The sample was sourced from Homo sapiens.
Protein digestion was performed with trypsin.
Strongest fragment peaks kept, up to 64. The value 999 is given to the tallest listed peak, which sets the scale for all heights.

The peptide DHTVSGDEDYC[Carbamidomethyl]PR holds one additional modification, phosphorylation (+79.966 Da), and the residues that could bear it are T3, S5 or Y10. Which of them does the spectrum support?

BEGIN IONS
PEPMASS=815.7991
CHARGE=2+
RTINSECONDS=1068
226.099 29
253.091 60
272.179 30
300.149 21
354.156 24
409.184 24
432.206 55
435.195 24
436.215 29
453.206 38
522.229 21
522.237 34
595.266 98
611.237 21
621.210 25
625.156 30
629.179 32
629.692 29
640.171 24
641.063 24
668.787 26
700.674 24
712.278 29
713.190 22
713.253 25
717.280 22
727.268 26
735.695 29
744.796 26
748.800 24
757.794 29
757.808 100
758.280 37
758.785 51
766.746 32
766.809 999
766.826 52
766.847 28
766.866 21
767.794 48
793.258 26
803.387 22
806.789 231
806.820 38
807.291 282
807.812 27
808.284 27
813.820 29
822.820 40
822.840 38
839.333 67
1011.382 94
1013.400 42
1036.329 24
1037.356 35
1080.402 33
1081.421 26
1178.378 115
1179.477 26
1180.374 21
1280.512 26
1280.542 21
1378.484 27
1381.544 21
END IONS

What is seen for b4+ at 453.206 and y9+ at 1178.378 fits S5 and does not fit T3. The ions y4+ at 595.266, y6+ at 839.333 and y8+ at 1011.382 fit S5 and not Y10. With the modification at S5, the peptide reads DHTVS[Phospho]GDEDYC[Carbamidomethyl]PR.

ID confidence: confident
Labelled peaks: {"p-H3PO4++": 766.809, "p-NH3++": 807.291, "p-H2O++": 806.789, "y9+": 1178.378, "y4+": 595.266, "y8+": 1011.382, "y6+": 839.333, "b2+": 253.091, "y3+": 432.206, "y12++ isotope": 758.785, "b4+": 453.206, "y12++": 758.280, "y9-H3PO4+": 1080.402, "y11+": 1378.484, "y11-H3PO4+": 1280.512, "y10-H3PO4+": 1179.477, "b4-H2O+": 435.195, "b9+": 1036.329, "b5-H3PO4+": 522.229}